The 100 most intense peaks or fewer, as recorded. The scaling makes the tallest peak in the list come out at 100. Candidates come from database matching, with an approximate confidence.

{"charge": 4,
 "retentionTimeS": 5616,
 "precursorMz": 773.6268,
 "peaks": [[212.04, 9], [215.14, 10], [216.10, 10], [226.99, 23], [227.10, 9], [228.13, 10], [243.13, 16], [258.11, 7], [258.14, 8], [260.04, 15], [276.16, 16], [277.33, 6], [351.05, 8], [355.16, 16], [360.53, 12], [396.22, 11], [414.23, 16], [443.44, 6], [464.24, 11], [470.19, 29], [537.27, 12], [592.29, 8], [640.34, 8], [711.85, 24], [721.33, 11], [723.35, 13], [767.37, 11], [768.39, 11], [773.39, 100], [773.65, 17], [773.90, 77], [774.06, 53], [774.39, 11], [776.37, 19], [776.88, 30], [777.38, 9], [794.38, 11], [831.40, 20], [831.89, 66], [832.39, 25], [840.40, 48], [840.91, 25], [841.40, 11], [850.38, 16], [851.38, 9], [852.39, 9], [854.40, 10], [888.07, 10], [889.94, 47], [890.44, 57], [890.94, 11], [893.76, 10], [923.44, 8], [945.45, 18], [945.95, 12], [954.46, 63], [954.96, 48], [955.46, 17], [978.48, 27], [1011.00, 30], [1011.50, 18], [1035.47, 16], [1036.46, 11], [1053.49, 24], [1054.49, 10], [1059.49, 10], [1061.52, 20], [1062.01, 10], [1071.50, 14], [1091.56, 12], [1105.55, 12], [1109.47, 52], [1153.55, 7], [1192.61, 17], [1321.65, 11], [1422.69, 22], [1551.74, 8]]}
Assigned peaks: 276.16 = y2; 464.24 = y4; 592.29 = y5; 721.33 = y6; 850.38 = y7; 978.48 = y8; 1091.56 = y9; 1192.61 = y10; 1321.65 = y11; 1422.69 = y12; 711.85 = y12++; 1551.74 = y13; 776.37 = y13++; 840.40 = y14++; 889.94 = y15++; 954.46 = y16++; 1011.00 = y17++; 1061.52 = y18++; 414.23 = b4; 640.34 = b6; 768.39 = b7; 1071.50 = b10; 258.14 = y2-H2O; 537.27 = y9-H2O++; 767.37 = y13-H2O++; 831.40 = y14-H2O++; 831.89 = y14-NH3++; 945.45 = y16-H2O++; 1153.55 = y20-H2O++; 396.22 = b4-H2O; 1053.49 = b10-H2O; 215.14 = int(TL); 216.10 = int(TN); 227.10 = int(PE); 228.13 = int(VQ); 243.13 = int(LE); 258.11 = int(EQ); 355.16 = int(PEQ); 470.19 = int(PEQD); 832.39 = y14-NH3++ iso1; 840.91 = y14++ iso1; 841.40 = y14++ iso2; 851.38 = y7 iso1; 890.44 = y15++ iso1; 890.94 = y15++ iso2; 945.95 = y16-H2O++ iso1; 954.96 = y16++ iso1; 955.46 = y16++ iso2; 1011.50 = y17++ iso1; 1054.49 = b10-H2O iso1; 1062.01 = y18++ iso1
Top candidate: VVTNPEQDSTLEVQETETLKEEQSTEK
How sure: 99%
Next best: none close
Modifications: none; Theoretical neutral mass: 3090.4728 Da; Precursor error: +1.7 ppm; Bonds covered: 19 of 26; From protein: NAD(P)H-quinone oxidoreductase subunit M, chloroplastic (ndhM, Q2V2S7); Location: 34-60

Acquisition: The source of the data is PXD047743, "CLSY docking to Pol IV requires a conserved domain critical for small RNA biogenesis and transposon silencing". Sample origin: Arabidopsis thaliana. Immunoprecipitation and mass spectrometry of Pol IV complexes from Arabidopsis flowers. NRPD1-3xFLAG variants (wild type, CYC to AAA, YPMF to AAAA) were expressed in nrpd1-3 mutants to test association with CLSY proteins. Non-transgenic wild type controls were used for CLSY IPs. Sample details: material: flowers, immunoprecipitated. The digestion used trypsin. Mass spectrometer used: Q Exactive.